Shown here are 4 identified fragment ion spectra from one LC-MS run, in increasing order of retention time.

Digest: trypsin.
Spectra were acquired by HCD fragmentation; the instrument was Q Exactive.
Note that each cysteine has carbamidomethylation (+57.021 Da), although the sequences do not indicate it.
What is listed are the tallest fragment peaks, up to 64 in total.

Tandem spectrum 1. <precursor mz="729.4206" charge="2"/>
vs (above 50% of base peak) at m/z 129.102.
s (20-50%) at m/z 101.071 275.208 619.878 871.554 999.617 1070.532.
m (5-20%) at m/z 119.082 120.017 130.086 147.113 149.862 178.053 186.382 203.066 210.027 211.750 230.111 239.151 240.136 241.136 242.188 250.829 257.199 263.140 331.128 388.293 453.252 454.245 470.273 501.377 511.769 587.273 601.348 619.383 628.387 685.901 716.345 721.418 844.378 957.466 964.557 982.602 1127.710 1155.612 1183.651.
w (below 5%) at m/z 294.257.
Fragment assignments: [(147.113, "y1 +K"), (275.208, "y2 +K"), (388.293, "y3 +L"), (501.377, "y4 +L"), (871.554, "y7 +EQL"), (999.617, "y8 +Q"), (1127.710, "y9 +K"), (628.387, "y10++ +Q"), (685.901, "y11++ +D"), (203.066, "b2 +SD"), (331.128, "b3 +Q"), (587.273, "b5 +KQ"), (844.378, "b7 +EQ"), (957.466, "b8 +L"), (1070.532, "b9 +L"), (1183.651, "b10 +L"), (129.102, "y1-H2O"), (130.086, "y1-NH3"), (257.199, "y2-H2O"), (982.602, "y8-NH3"), (619.383, "y10-H2O++"), (619.878, "y10-NH3++"), (242.188, "internal LK"), (101.071, "imm Q")]
Rank 1: SDQKQEQLLLKK [firm, 99%]
Precursor error: +1.2 ppm
Order not shown by the fragments: E6-Q7

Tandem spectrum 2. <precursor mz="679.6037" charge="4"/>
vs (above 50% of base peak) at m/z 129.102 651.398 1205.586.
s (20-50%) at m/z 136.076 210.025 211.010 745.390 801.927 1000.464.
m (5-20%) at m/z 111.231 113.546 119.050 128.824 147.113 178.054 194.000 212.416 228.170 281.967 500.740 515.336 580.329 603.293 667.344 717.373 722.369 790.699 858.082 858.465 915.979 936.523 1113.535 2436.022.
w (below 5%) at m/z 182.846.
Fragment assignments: [(147.113, "y1 +K"), (1205.586, "y10"), (603.293, "y10++"), (667.344, "y11++ +K"), (745.390, "y13++ +GV"), (801.927, "y14++ +L"), (858.465, "y15++ +I"), (915.979, "y16++ +D"), (228.170, "b2 +VK"), (722.369, "b6"), (1000.464, "b8 +YD"), (500.740, "b8++"), (1113.535, "b9 +I"), (129.102, "y1-H2O"), (136.076, "imm Y")]
Rank 1: VKETTYYDILGVKPNCTTDELKK [good, 90%]
Precursor error: +0.7 ppm
Order not shown by the fragments: V1-K2, E3-Y6, G11-V12, P14-K22

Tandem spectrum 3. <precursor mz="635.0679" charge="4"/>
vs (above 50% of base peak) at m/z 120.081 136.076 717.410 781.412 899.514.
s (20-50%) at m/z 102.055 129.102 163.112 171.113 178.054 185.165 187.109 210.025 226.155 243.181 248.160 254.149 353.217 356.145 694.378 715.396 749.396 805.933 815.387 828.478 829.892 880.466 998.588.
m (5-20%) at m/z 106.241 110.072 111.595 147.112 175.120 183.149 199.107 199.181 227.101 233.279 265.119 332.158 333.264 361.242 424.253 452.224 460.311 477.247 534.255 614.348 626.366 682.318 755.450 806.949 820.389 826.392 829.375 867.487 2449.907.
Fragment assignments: [(147.112, "y1 +K"), (248.160, "y2 +T"), (361.242, "y3 +L"), (460.311, "y4 +V"), (694.378, "y6 +SM(+15.99)"), (781.412, "y7 +S"), (880.466, "y8 +V"), (187.109, "b2 +VS"), (829.375, "b14++"), (129.102, "y1-H2O"), (717.410, "y7-CH4SO"), (332.158, "b3-H2O"), (820.389, "b14-H2O++"), (356.145, "internal PEE"), (102.055, "imm E"), (120.081, "imm F"), (136.076, "imm Y")]
Rank 1: VSYKGEDKTFFPEEVSSM(+15.99)VLTK [good, 90%]
Precursor error: +0.7 ppm
Order not shown by the fragments: V1-S2, Y3-E14, S17-M18

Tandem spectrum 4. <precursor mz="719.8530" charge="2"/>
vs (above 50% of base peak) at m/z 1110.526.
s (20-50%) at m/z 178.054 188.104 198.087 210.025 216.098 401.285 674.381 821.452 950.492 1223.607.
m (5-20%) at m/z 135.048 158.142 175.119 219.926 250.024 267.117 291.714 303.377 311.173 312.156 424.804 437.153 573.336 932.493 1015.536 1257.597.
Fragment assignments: [(175.119, "y1 +R"), (401.285, "y3 +IL"), (573.336, "y5 +GD"), (674.381, "y6 +T"), (821.452, "y7 +F"), (950.492, "y8 +E"), (1110.526, "y9 +C"), (1223.607, "y10 +L"), (216.098, "b2 +NT"), (932.493, "y8-H2O"), (198.087, "b2-H2O"), (311.173, "b3-H2O"), (312.156, "b3-NH3"), (188.104, "a2")]
Rank 1: NTLCEFTGDILR [firm, 99%]
Precursor error: -0.5 ppm
Order not shown by the fragments: N1-T2, G8-D9